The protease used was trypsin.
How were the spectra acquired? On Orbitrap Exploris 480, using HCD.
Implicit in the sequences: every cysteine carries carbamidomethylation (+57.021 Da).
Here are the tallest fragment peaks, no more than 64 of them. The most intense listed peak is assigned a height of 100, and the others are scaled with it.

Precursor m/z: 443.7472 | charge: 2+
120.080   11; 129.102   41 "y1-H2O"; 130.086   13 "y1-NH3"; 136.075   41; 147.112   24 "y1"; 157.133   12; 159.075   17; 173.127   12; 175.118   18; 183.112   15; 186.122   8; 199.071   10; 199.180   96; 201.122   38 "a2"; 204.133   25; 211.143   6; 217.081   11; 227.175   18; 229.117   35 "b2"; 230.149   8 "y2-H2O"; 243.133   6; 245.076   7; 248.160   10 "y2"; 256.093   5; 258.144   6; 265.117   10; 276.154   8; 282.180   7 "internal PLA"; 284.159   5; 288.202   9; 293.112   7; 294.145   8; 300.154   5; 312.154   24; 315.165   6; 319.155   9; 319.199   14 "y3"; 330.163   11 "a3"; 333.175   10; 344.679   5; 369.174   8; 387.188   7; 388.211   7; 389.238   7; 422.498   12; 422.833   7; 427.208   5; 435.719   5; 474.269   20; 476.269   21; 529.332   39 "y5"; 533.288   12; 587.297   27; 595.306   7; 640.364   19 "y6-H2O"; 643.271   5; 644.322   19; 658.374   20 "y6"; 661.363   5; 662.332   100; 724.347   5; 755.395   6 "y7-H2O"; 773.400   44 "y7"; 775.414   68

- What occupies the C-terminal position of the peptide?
  Lysine, symbol K.

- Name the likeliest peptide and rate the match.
  LDEPLATK
Confidence: 0.99

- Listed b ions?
  b2.

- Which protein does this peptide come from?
  Huntington interacting protein related 1 (hipr-1, Q02328), residues 588 to 595.

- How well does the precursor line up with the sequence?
  The calculated m/z equals 443.7477; accordingly, the error equals -1.0 ppm.